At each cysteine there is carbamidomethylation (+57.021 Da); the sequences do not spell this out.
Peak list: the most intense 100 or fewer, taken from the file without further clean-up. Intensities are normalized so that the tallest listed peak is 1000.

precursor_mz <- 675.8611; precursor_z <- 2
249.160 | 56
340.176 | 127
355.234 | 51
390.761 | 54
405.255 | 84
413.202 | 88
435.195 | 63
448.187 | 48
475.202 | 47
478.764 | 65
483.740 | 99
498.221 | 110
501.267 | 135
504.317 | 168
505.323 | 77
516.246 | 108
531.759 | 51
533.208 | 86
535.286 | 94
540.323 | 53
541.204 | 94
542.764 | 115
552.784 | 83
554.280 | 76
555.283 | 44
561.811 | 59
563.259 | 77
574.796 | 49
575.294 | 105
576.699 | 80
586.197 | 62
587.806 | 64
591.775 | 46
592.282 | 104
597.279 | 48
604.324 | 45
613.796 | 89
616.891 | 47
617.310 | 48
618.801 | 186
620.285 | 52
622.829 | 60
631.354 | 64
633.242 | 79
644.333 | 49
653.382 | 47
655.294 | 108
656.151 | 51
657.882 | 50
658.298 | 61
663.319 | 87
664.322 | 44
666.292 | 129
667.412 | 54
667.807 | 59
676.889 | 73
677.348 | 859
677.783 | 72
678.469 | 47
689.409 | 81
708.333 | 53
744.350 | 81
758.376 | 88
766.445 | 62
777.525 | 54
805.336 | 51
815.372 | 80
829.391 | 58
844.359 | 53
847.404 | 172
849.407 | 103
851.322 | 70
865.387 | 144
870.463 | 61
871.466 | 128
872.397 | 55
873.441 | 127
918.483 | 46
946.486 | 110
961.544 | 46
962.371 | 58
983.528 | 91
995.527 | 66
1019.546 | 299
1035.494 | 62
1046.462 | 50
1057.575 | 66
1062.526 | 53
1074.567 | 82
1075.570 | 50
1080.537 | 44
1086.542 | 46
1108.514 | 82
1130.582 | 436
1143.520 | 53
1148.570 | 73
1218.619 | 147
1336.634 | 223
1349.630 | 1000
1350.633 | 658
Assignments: y6 at 663.319, y8 +PS at 847.404, y9 +V at 946.486, y10 +K at 1074.567, b3 +IYK at 405.255, b4 +V at 504.317, b8 at 918.483, b9 +T at 1019.546, b10 +E at 1148.570, b10++ at 574.796, y8-H2O at 829.391, b9-H2O++ at 501.267, b10-H2O at 1130.582, a2 at 249.160, b4 M+1 at 505.323, y6 M+1 at 664.322, y10 M+1 at 1075.570
Ranked matches: {"IYKVPSTETEAL": "confident, 99%"}
Modifications: none | Formula: C61H99N13O21 | Monoisotopic mass: 1349.7078 Da | Precursor error: -0.1 ppm | Source protein: Rab GDP dissociation inhibitor alpha (Gdi1, P50396) | Protein positions: 116-127 | Protein's organism: Mus musculus | Observed mass: 1349.708 Da | Residues the ladder does not order: I1-Y2, P5-S6, T7-E8, A11-L12

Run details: Sample species: Mus musculus. Conditions of this sample: extract: BONCAT-labelled protein enrichment (DBCO beads). Protease used: trypsin. Data were collected on timsTOF Pro.